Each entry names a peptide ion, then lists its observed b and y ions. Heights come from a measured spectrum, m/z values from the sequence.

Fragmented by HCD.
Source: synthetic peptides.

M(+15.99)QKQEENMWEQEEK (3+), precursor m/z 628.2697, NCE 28
147.113 13 [y1]
276.101 11 [b2]
276.155 13 [y2]
395.674 10 [b6^2]
404.196 2 [b3]
405.198 7 [y3]
424.693 12 [y6^2]
452.695 35 [b7^2]
490.213 9 [y7^2]
518.215 17 [b8^2]
533.257 17 [y4]
611.255 3 [b9^2]
611.756 3 [y9^2]
661.297 7 [b5]
662.299 76 [y5]
790.340 15 [b6]
804.354 11 [y12^2]
848.378 100 [y6]
904.383 17 [b7]
979.419 21 [y7]
1035.423 18 [b8]
1093.462 15 [y8]

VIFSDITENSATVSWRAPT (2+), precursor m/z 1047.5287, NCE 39
213.160 100 [b2]
217.118 46 [y2]
288.155 21 [y3]
360.228 11 [b3]
444.257 30 [y4]
562.287 17 [b5]
630.336 29 [y5]
717.368 89 [y6]
816.436 24 [y7]
917.484 35 [y8]
988.521 31 [y9]
1075.553 45 [y10]
1189.596 39 [y11]
1318.639 32 [y12]
1419.686 59 [y13]
1532.770 21 [y14]
1647.797 9 [y15]

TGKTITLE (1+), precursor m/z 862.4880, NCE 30
148.060 1 [y1]
159.076 1 [b2]
261.145 7 [y2]
287.171 49 [b3]
362.192 8 [y3]
388.219 95 [b4]
475.276 3 [y4]
501.303 100 [b5]
576.324 4 [y5]
602.351 57 [b6]
704.419 10 [y6]
715.435 58 [b7]
761.440 3 [y7]

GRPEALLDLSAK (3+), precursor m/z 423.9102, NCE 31
147.113 17 [y1]
214.130 7 [b2]
218.150 15 [y2]
256.135 8 [b5^2]
305.182 27 [y3]
312.677 8 [b6^2]
323.692 2 [y6^2]
369.219 2 [b7^2]
418.266 30 [y4]
440.225 34 [b4]
483.274 21 [b9^2]
511.262 100 [b5]
533.293 68 [y5]
624.346 67 [b6]
646.377 49 [y6]
737.430 2 [b7]
759.461 4 [y7]
852.457 4 [b8]

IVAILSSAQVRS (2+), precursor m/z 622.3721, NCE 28
213.160 65 [b2]
262.151 8 [y2]
284.197 100 [b3]
361.219 6 [y3]
397.281 54 [b4]
424.235 6 [y8^2]
480.777 2 [y9^2]
489.278 8 [y4]
510.365 11 [b5]
516.296 3 [y10^2]
560.315 13 [y5]
565.830 1 [y11^2]
597.397 2 [b6]
647.347 31 [y6]
734.379 86 [y7]
847.463 76 [y8]
960.547 21 [y9]
1031.584 56 [y10]
1130.653 3 [y11]